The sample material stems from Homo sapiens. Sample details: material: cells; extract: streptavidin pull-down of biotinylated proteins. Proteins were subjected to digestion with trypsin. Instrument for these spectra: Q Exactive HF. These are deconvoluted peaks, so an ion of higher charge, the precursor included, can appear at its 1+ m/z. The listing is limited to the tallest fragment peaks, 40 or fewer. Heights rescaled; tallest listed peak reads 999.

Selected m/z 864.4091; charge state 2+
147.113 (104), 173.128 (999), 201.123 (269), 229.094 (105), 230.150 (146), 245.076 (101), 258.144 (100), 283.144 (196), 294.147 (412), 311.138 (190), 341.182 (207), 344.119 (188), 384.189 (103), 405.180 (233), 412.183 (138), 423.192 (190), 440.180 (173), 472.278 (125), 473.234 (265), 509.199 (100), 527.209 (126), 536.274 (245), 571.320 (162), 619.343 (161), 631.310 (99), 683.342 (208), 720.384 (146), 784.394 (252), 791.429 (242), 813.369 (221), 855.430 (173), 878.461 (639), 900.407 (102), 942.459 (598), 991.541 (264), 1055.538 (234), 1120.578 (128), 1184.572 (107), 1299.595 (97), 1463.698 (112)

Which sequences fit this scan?
SLGGNDELSATFLEM(ox)K
Assignment confidence: confident

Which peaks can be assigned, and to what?
147.113 → y1
294.147 → y2
423.192 → y3
536.274 → y4
683.342 → y5
784.394 → y6
855.430 → y7
942.459 → y8
1055.538 → y9
1184.572 → y10
1299.595 → y11
201.123 → b2
258.144 → b3
405.180 → y3-H2O
472.278 → y4-CH4SO
619.343 → y5-CH4SO
791.429 → y7-CH4SO
878.461 → y8-CH4SO
991.541 → y9-CH4SO
1463.698 → y14-CH4SO
412.183 → b5-NH3
527.209 → b6-NH3
173.128 → a2
230.150 → a3
229.094 → internal GGN
245.076 → internal DE
344.119 → internal GGND

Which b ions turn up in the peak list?
b2 and b3.

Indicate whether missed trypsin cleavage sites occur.
None were missed.

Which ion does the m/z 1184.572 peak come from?
m/z 1184.572 is assigned as y10, that is, the last 10 residues (ELSATFLEMK), charge 1+.